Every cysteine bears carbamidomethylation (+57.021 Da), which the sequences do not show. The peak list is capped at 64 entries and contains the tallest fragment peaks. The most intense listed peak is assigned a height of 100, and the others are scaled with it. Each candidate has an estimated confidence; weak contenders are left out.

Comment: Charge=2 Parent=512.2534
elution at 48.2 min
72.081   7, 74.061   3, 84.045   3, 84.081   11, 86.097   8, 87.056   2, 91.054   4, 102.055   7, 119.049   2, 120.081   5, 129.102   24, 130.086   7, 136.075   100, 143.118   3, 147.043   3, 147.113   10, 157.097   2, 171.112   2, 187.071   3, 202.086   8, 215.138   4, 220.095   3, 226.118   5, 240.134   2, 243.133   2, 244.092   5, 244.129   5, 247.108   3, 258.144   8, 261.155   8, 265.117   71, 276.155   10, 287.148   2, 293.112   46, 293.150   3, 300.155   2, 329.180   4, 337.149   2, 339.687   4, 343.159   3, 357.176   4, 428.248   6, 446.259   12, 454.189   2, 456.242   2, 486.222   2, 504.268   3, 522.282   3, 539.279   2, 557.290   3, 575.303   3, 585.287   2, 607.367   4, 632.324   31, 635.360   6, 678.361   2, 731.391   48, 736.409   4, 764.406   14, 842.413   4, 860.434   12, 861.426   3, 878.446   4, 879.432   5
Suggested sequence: YEVGEGIEK, 0.99
Modified residues: none; Elemental formula: C45H70N10O17; Monoisotopic mass: 1022.4920 Da; Bond coverage: 7 of 8; Protein match: Elongation factor Ts (tsf, A0ABM5LWE4); Location: 270-278; Organism: Bacillus atrophaeus; Measured neutral mass: 1022.492 Da
Peak assignments: immonium V (72.081), immonium E-H2O (84.045), immonium K-NH3 (84.081), immonium L/I (86.097), immonium E (102.055), y1-H2O (129.102), y1-NH3 (130.086), immonium Y (136.075), GI-CO internal (143.118), y1 (147.113), VG internal (157.097), GI internal (171.112), GE internal (187.071), IE-CO internal (215.138), IE internal (243.133), GEG internal (244.092), y2-H2O (258.144), a2 (265.117), y2 (276.155), b2 (293.112), EGI internal (300.155), VGEG internal (343.159), GEGI internal (357.176), y4-H2O (428.248), y4 (446.259), y5-H2O (557.290), y5 (575.303), y6 (632.324), y7 (731.391), y8 (860.434)

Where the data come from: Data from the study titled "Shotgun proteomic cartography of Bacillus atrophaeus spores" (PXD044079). This sample is of Bacillus atrophaeus ATCC 9372 origin. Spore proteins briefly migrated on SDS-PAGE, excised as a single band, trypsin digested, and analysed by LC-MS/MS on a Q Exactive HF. Recorded for this sample: strain: ATCC 9372; material: spores; extract: SDS-PAGE single band, trypsin digest. Enzyme: trypsin. The data come from Q Exactive HF.